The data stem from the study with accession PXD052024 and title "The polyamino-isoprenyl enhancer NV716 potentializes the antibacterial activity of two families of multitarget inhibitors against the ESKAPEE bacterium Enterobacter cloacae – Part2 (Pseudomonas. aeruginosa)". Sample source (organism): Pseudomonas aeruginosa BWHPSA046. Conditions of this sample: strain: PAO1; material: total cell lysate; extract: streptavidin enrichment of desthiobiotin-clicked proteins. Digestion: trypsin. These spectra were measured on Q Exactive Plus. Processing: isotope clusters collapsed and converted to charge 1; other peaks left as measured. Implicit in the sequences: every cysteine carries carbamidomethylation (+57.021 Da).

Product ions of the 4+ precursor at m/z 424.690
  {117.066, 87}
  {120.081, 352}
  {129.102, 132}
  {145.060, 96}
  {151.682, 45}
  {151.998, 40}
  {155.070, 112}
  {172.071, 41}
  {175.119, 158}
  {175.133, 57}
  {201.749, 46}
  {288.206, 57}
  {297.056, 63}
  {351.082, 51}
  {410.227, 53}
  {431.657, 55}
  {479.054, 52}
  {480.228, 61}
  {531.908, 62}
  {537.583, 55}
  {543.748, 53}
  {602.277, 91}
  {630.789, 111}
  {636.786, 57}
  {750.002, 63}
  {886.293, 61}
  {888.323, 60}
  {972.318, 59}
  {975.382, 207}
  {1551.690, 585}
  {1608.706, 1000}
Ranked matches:
* SGCSPTSASCIPCRR | possible
Fragment ions: 117.066: a2, 145.060: b2, 175.119: y1, 1551.690: y13, 1608.706: y14